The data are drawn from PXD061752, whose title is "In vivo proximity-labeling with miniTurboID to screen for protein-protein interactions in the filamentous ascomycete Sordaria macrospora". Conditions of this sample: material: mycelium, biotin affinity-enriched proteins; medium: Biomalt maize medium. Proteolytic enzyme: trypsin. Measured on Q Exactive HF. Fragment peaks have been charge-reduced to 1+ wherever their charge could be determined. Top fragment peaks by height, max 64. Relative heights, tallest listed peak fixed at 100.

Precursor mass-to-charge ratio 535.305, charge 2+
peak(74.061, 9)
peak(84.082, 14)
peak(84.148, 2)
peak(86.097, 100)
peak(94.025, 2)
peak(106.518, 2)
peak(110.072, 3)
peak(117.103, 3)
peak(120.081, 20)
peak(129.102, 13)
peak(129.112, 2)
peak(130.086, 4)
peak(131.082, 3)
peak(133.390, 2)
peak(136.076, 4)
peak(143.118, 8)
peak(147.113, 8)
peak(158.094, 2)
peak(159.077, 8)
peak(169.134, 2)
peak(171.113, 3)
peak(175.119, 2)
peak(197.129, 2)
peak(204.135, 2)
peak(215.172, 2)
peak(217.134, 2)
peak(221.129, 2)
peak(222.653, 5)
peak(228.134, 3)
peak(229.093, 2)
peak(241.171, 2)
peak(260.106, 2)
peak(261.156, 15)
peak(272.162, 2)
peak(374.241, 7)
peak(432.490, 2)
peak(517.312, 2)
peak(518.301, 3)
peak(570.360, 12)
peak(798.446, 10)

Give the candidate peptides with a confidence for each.
TGINNPVLGGK, confident

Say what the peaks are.
86.10 (Imm-L/I), 261.16 (y3), 84.08 (Imm-K-NH3), 129.10 (y1-H2O), 570.36 (y6), 798.45 (y8), 74.06 (a1), 143.12 (internal-GI-CO), 147.11 (y1), 159.08 (b2), 374.24 (y4), 130.09 (y1-NH3), 171.11 (internal-GI), 131.08 (a2), 228.13 (internal-IN), 197.13 (internal-PV), 169.13 (internal-PV-CO), 272.16 (b3), 204.14 (y2), 229.09 (internal-NN)

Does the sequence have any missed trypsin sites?
No, none.

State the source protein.
Uncharacterized protein (SMACR_03909, A0A8S9A0J9), residues 166 to 176.

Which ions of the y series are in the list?
y1, y2, y3, y4, y6 and y8.

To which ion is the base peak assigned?
m/z 86.097 corresponds to Imm-L/I, i.e. the immonium ion of leucine or isoleucine.